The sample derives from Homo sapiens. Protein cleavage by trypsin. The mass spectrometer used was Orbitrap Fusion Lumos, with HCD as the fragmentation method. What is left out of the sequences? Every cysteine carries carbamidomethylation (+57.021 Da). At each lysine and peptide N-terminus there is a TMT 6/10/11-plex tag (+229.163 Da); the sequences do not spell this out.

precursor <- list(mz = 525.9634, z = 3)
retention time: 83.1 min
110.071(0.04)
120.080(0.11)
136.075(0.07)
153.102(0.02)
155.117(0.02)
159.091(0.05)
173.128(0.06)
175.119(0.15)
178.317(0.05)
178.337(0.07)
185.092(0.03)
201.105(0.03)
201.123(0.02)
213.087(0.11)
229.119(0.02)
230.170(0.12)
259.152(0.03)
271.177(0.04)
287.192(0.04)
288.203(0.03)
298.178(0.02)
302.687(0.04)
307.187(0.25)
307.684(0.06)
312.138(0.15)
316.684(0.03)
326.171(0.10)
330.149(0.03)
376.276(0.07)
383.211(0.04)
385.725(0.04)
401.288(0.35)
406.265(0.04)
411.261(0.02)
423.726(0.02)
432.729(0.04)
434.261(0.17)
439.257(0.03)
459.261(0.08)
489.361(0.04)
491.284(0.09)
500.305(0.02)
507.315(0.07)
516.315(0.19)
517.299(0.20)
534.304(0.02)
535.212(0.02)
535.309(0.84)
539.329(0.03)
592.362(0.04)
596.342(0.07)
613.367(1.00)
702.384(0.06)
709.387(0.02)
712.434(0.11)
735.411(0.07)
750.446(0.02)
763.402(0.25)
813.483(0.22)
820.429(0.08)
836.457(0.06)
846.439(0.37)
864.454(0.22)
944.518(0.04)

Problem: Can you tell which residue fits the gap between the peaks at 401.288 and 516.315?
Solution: Between the peaks lies a gap of 115.027, matching aspartate (D), for which the residue mass is 115.027.

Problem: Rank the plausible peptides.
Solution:
1. GFTPMTVPDLLR	99%

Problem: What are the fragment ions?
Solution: 175.119 y1; 288.203 y2; 401.288 y3; 516.315 y4; 613.367 y5; 307.187 y5^2; 712.434 y6; 813.483 y7; 944.518 y8; 287.192 b1; 434.261 b2; 535.309 b3; 763.402 b5; 864.454 b6; 271.177 y2-NH3; 596.342 y5-NH3; 517.299 b3-H2O; 846.439 b6-H2O; 406.265 a2; 507.315 a3; 735.411 a5; 836.457 a6; 173.128 internal-TV-CO; 185.092 internal-PD-CO; 201.123 internal-TV; 213.087 internal-PD; 229.119 internal-DL; 298.178 internal-TVP; 312.138 internal-TPM-H2O; 326.171 internal-PDL; 330.149 internal-TPM; 439.257 internal-PDLL; 120.080 imm. F; 230.170 cleaved tag

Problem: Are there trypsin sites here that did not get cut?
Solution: No, none.

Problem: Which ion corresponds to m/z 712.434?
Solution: Ion y6 is the peak at m/z 712.434: the last 6 residues (VPDLLR), charge 1+.